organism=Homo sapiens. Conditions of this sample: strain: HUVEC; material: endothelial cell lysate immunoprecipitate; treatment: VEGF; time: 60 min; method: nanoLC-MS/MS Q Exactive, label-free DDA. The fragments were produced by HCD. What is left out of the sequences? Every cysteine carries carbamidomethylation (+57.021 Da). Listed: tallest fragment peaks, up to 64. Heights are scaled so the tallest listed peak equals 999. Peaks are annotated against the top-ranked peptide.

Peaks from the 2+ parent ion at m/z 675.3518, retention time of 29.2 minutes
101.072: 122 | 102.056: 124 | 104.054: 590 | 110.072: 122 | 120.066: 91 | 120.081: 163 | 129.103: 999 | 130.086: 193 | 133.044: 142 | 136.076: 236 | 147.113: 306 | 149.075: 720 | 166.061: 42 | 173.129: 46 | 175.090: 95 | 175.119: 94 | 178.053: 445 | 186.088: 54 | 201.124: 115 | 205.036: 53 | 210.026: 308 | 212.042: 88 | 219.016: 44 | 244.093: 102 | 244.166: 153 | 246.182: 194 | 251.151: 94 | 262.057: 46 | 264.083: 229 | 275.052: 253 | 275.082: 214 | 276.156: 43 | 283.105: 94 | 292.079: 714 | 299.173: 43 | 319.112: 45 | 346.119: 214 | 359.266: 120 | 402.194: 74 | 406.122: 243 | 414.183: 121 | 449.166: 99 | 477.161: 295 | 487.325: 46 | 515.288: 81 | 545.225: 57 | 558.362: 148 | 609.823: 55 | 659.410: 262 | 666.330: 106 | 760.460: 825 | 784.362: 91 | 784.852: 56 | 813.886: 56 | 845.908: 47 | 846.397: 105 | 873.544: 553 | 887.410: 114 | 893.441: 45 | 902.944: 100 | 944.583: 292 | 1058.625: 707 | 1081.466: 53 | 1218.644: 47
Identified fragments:
* 147.11 = y1
* 246.18 = y2
* 359.27 = y3
* 487.33 = y4
* 558.36 = y5
* 659.41 = y6
* 760.46 = y7
* 873.54 = y8
* 944.58 = y9
* 1058.63 = y10
* 1218.64 = y11
* 292.08 = b2
* 406.12 = b3
* 477.16 = b4
* 129.10 = y1-18
* 130.09 = y1-17
* 264.08 = a2
* 449.17 = a4
* 186.09 = internal-NA
* 275.08 = internal-CN
* 299.17 = internal-NAL
* 346.12 = internal-CNA
* 101.07 = imm(Q)
* 104.05 = imm(M)
* 133.04 = imm(C(cam))
Likeliest peptide: MCNALTTAQIVK - high, 99%
Precursor mass error: +3.5 ppm | Share of listed intensity explained: 62% | Backbone bonds with an ion: 11 of 11 | Precursor neutral mass: 1348.689 Da | Order not fixed by the main ion series: none